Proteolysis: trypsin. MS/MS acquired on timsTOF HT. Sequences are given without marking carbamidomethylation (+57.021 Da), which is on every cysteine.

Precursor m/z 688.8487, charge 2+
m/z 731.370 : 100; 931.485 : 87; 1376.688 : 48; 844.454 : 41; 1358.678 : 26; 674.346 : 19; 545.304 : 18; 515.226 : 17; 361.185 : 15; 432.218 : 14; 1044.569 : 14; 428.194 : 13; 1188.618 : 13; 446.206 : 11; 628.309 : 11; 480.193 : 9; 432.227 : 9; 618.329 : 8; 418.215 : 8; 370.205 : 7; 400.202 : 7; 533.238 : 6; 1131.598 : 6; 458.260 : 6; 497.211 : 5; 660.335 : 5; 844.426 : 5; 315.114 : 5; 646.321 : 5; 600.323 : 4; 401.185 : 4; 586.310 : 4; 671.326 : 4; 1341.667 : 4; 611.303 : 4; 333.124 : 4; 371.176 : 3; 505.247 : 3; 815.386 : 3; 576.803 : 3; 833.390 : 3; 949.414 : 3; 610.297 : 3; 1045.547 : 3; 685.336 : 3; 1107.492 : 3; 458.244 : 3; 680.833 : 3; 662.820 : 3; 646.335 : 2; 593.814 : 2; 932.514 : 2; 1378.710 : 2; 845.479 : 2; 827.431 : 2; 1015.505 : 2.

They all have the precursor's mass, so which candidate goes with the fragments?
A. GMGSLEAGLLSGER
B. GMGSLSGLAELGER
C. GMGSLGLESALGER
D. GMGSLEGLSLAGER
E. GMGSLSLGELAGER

Result: E, GMGSLSLGELAGER. b and y ions matched in the spectrum: 8 for A, 11 for B, 9 for C, 10 for D and 15 for E.

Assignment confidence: near certain
Matched peaks: b4-H2O+ (315.114), b4+ (333.124), y3+ (361.185), a5+ (418.215), b5-H2O+ (428.194), y4+ (432.218), b5+ (446.206), a6+ (505.247), b6-H2O+ (515.226), b6+ (533.238), y5+ (545.304), a7+ (618.329), b7-H2O+ (628.309), b7+ (646.321), y13++ (660.335), y6+ (674.346), b8-H2O+ (685.336), y7+ (731.370), y8-NH3+ (827.431), y8+ (844.454), y9+ (931.485), y10+ (1044.569), y11+ (1131.598), y12+ (1188.618), prec+ (1376.688)